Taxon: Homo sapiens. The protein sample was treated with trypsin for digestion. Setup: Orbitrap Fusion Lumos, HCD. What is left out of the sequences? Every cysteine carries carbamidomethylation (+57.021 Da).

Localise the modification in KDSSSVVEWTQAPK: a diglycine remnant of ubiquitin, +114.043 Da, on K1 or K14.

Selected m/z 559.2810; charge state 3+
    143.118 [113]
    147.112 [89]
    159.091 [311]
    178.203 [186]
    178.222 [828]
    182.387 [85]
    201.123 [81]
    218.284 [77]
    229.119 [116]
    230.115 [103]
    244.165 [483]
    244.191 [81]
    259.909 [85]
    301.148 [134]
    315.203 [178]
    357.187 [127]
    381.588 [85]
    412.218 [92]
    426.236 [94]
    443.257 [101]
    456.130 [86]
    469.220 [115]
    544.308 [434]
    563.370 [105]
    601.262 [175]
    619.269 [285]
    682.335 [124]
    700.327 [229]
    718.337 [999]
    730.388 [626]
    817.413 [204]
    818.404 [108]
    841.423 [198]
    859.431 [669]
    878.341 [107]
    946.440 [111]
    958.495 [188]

It is on K1, making the peptide K[GG]DSSSVVEWTQAPK. ion(s): b6 at 718.337, y6 at 730.388 and y7 at 859.431 | fits: K1 | does not fit: K14.

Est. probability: 99%
Assigned peaks: 147.112 [y1], 244.165 [y2], 315.203 [y3], 443.257 [y4], 544.308 [y5], 730.388 [y6], 859.431 [y7], 958.495 [y8], 619.269 [b5], 718.337 [b6], 817.413 [b7], 946.440 [b8], 426.236 [y4-NH3], 357.187 [y6-NH3(2+)], 841.423 [y7-H2O], 601.262 [b5-H2O], 700.327 [b6-H2O], 201.123 [VE-CO internal], 229.119 [VE internal], 230.115 [TQ internal], 301.148 [TQA internal], 159.091 [immonium W]